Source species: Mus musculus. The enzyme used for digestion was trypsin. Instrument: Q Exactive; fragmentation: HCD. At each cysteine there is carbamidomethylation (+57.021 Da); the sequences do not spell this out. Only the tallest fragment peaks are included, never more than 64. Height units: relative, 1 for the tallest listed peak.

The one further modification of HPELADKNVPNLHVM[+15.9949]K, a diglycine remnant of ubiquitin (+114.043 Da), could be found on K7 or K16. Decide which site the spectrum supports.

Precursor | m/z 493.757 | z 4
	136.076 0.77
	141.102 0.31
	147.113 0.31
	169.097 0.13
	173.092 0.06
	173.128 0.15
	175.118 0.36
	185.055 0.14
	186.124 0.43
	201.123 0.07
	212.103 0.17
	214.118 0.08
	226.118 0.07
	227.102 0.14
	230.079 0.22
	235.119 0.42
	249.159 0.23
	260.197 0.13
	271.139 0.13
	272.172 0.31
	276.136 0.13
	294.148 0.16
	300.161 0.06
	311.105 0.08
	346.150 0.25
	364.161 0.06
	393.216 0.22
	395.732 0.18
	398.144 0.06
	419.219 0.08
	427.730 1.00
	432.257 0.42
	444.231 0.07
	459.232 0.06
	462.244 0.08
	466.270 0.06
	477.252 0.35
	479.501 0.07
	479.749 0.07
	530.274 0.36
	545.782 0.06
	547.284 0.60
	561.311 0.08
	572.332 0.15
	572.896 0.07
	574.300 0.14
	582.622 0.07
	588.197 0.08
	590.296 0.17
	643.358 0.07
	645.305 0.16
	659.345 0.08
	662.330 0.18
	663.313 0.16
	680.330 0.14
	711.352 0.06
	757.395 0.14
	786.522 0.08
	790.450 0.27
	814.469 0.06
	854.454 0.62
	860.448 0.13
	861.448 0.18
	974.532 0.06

The location is K7: HPELADK[+114.0429]NVPNLHVM[+15.9949]K. The observation of y1 at 147.113, y7++ at 427.730 and y7 at 854.454 is consistent with K7 and inconsistent with K16.

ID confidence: secure, 99%
Identified fragments: 427.730 (y7++) | 854.454 (y7) | 235.119 (b2) | 530.274 (y4) | 147.113 (y1) | 790.450 (y7-CH4SO) | 346.150 (b3-H2O) | 393.216 (y3) | 395.732 (y7-CH4SO++) | 663.313 (b6) | 294.148 (y2) | 757.395 (y6) | 860.448 (y14-H2O++) | 276.136 (y2-H2O) | 561.311 (internal PNLHV) | 419.219 (y7-NH3++) | 462.244 (internal PNLH) | 643.358 (y5) | 459.232 (b4-H2O) | 364.161 (b3)